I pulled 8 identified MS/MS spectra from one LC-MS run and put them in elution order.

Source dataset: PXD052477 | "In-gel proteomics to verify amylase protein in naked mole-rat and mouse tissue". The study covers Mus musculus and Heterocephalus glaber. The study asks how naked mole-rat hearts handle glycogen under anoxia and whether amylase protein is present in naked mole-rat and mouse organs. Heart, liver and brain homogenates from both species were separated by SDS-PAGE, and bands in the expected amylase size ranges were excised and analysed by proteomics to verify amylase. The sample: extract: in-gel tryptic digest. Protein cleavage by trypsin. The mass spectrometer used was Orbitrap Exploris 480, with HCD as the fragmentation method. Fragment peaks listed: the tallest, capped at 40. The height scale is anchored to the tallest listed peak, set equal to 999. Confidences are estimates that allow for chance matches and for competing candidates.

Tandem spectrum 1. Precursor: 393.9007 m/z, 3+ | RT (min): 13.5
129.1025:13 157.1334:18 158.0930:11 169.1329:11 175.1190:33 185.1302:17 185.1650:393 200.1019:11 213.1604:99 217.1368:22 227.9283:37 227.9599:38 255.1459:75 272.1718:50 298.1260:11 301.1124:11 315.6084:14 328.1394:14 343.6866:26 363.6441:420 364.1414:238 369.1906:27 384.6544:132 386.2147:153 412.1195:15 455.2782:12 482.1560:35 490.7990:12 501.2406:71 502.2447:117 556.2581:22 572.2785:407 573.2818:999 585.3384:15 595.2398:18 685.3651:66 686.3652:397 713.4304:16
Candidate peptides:
1. AQAPVKAQAPAK	very likely, 90%
Elemental formula: C52H90N16O15 | Calculated mass: 1178.6772 Da | Explained intensity: 2%
Explained peaks: 129.1025 -> y1-H2O | 200.1019 -> b2 | 455.2782 -> y9(2+) | 490.7990 -> y10(2+) | 585.3384 -> y6 | 713.4304 -> y7
Further peaks fit a co-eluting peptide: VLADNPR/2 at m/z 392.72, with 175.1190 -> y1 | 213.1604 -> b2 | 272.1718 -> y2 | 386.2147 -> y3 | 501.2406 -> y4 | 572.2785 -> y5 | 685.3651 -> y6

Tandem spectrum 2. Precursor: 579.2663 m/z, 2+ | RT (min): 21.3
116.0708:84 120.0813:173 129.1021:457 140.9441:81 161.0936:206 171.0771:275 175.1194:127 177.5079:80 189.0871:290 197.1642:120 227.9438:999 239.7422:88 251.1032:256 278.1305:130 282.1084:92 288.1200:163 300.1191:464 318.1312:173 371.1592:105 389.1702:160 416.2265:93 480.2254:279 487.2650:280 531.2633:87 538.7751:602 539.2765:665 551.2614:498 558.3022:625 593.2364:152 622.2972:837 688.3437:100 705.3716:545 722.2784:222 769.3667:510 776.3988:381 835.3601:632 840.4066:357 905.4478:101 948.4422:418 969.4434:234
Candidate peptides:
1. TSEAFAAAM(ox)SR	near certain, 99%
Elemental formula: C47H76N14O18S | Calculated mass: 1156.5183 Da | Explained intensity: 53%
Explained peaks: 120.0813 -> imm F | 161.0936 -> a2 | 171.0771 -> b2-H2O | 175.1194 -> y1 | 189.0871 -> b2 | 288.1200 -> internal SEA | 300.1191 -> b3-H2O | 318.1312 -> b3 | 371.1592 -> b4-H2O | 389.1702 -> b4 | 416.2265 -> y4-CH4SO | 480.2254 -> y4 | 487.2650 -> y5-CH4SO | 551.2614 -> y5 | 558.3022 -> y6-CH4SO | 622.2972 -> y6 | 705.3716 -> y7-CH4SO | 769.3667 -> y7 | 840.4066 -> y8 | 905.4478 -> y9-CH4SO | 969.4434 -> y9

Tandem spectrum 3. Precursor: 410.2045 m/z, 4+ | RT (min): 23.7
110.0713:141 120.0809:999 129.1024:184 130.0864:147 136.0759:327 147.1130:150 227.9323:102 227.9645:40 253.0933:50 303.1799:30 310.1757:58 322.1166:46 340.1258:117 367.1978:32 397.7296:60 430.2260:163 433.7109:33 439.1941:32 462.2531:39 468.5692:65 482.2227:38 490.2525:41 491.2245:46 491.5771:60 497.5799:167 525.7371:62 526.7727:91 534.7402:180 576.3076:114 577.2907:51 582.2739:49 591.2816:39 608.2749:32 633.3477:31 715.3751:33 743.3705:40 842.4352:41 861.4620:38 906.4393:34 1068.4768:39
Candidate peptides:
1. FSDHVEEGRASIYK	near certain, 99%
Elemental formula: C72H108N20O24 | Calculated mass: 1636.7845 Da | Explained intensity: 74%
Explained peaks: 110.0713 -> imm H | 120.0809 -> imm F | 129.1024 -> y1-H2O | 130.0864 -> y1-NH3 | 136.0759 -> imm Y | 147.1130 -> y1 | 253.0933 -> internal DH | 310.1757 -> y2 | 322.1166 -> internal SDH-H2O | 340.1258 -> internal SDH | 397.7296 -> y7(2+) | 430.2260 -> y11(3+) | 439.1941 -> internal SDHV | 462.2531 -> y8(2+) | 468.5692 -> y12(3+) | 497.5799 -> y13(3+) | 526.7727 -> y9(2+) | 576.3076 -> y10(2+) | 608.2749 -> b11(2+)
Further peaks fit a co-eluting peptide: HRPELIDYGK/3 at m/z 409.89, with 367.1978 -> y3 | 482.2227 -> y4 | 633.3477 -> b5 | 861.4620 -> b7

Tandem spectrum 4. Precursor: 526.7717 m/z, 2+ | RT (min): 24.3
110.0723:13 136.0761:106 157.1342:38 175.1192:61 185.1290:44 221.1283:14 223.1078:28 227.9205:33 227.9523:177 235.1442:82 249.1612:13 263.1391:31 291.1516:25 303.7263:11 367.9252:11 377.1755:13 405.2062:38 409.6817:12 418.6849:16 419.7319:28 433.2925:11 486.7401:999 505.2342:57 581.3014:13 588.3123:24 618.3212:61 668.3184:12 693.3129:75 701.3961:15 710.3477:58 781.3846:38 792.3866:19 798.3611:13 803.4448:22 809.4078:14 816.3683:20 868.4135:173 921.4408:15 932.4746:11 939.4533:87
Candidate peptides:
1. IASYLQSDR	near certain, 99%
Elemental formula: C45H73N13O16 | Calculated mass: 1051.5298 Da | Explained intensity: 27%
Explained peaks: 136.0761 -> imm Y | 157.1342 -> a2 | 175.1192 -> y1 | 185.1290 -> b2 | 377.1755 -> y3 | 505.2342 -> y4 | 618.3212 -> y5 | 781.3846 -> y6 | 868.4135 -> y7 | 921.4408 -> y8-H2O | 939.4533 -> y8

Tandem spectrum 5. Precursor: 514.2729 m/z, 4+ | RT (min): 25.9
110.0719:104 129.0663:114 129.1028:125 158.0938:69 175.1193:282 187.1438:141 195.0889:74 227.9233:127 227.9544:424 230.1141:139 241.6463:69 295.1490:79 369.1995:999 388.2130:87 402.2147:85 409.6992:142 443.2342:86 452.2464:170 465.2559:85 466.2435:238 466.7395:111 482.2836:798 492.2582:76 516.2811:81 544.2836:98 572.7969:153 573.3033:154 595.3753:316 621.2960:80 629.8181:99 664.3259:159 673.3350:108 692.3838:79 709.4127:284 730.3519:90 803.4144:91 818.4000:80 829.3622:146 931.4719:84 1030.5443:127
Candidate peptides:
1. GATLSHHNIVNNSNLIGHR	near certain, 99%
Elemental formula: C86H140N32O27 | Calculated mass: 2053.0566 Da | Explained intensity: 66%
Explained peaks: 110.0719 -> imm H | 129.0663 -> b2 | 158.0938 -> y1-NH3 | 175.1193 -> y1 | 195.0889 -> internal GH | 230.1141 -> b3 | 241.6463 -> y4(2+) | 295.1490 -> y2-NH3 | 369.1995 -> y3 | 409.6992 -> b8(2+) | 465.2559 -> y4-NH3 | 466.2435 -> b9(2+) | 482.2836 -> y4 | 572.7969 -> b11(2+) | 573.3033 -> b11(2+)+i | 629.8181 -> b12(2+) | 664.3259 -> b13-H2O(2+) | 673.3350 -> b13(2+) | 692.3838 -> y6-NH3 | 709.4127 -> y6 | 730.3519 -> b14(2+) | 931.4719 -> b9 | 1030.5443 -> b10

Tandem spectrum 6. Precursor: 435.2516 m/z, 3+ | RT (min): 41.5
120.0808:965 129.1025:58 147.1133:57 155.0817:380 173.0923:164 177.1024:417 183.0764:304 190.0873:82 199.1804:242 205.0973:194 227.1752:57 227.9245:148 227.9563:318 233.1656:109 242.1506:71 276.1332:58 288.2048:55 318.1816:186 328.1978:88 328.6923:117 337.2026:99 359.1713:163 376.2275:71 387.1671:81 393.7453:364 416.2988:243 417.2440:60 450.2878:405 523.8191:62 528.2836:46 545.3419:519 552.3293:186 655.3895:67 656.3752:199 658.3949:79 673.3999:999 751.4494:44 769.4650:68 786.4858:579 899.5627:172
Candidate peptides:
1. EAGFLLQELRK	near certain, 99%
Elemental formula: C59H98N16O17 | Calculated mass: 1302.7296 Da | Explained intensity: 82%
Explained peaks: 120.0808 -> imm F | 129.1025 -> y1-H2O | 147.1133 -> y1 | 173.0923 -> a2 | 177.1024 -> internal GF-CO | 183.0764 -> b2-H2O | 199.1804 -> internal LL-CO | 205.0973 -> internal GF | 227.1752 -> internal LL | 242.1506 -> internal LQ | 276.1332 -> internal AGF | 318.1816 -> internal GFL | 328.1978 -> y5-H2O(2+) | 328.6923 -> y5-NH3(2+) | 337.2026 -> y5(2+) | 387.1671 -> b4-H2O | 393.7453 -> y6(2+) | 416.2988 -> y3 | 450.2878 -> y7(2+) | 523.8191 -> y8(2+) | 545.3419 -> y4 | 552.3293 -> y9(2+) | 655.3895 -> y5-H2O | 656.3752 -> y5-NH3 | 673.3999 -> y5 | 769.4650 -> y6-NH3 | 786.4858 -> y6 | 899.5627 -> y7

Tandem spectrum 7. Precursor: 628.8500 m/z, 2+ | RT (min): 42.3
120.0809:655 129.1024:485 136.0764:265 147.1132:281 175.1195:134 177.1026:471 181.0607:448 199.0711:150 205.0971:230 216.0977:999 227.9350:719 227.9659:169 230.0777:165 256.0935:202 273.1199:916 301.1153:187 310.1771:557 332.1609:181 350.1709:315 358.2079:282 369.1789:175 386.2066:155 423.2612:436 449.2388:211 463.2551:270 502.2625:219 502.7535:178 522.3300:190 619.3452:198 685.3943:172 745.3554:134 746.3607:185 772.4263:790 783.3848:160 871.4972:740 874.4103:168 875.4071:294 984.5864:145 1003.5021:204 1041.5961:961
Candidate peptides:
1. SQGLVSYVIYK	near certain, 99%
Elemental formula: C59H93N13O17 | Calculated mass: 1255.6812 Da | Explained intensity: 64%
Explained peaks: 129.1024 -> y1-H2O | 136.0764 -> imm Y | 147.1132 -> y1 | 199.0711 -> b2-NH3 | 216.0977 -> b2 | 256.0935 -> b3-NH3 | 273.1199 -> b3 | 310.1771 -> y2 | 332.1609 -> internal VSY-H2O | 350.1709 -> internal VSY | 358.2079 -> a4 | 369.1789 -> b4-NH3 | 386.2066 -> b4 | 423.2612 -> y3 | 449.2388 -> internal VSYV | 463.2551 -> internal LVSY | 522.3300 -> y4 | 685.3943 -> y5 | 772.4263 -> y6 | 871.4972 -> y7 | 984.5864 -> y8 | 1041.5961 -> y9

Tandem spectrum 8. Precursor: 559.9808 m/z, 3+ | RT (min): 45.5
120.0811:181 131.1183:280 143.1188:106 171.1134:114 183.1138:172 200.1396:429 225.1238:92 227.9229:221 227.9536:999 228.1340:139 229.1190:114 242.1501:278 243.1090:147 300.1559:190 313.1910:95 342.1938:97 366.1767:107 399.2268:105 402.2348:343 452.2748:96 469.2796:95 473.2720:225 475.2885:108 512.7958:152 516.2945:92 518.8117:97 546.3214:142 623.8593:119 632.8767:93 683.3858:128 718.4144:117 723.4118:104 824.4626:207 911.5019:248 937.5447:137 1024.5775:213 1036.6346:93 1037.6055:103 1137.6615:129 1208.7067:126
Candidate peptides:
1. NLNQALLDLHALGSAK	near certain, 99%
Elemental formula: C73H124N22O23 | Calculated mass: 1676.9210 Da | Explained intensity: 29%
Explained peaks: 200.1396 -> a2 | 228.1340 -> b2 | 342.1938 -> y7(2+) | 366.1767 -> internal DLH | 475.2885 -> y5 | 512.7958 -> y10(2+) | 546.3214 -> y6 | 683.3858 -> y7 | 911.5019 -> y9 | 1024.5775 -> y10 | 1137.6615 -> y11 | 1208.7067 -> y12
Further peaks fit a co-eluting peptide: LQAVEVVITHLAPGTK/3 at m/z 559.33, with 242.1501 -> b2 | 402.2348 -> y4 | 473.2720 -> y5 | 723.4118 -> y7 | 824.4626 -> y8 | 937.5447 -> y9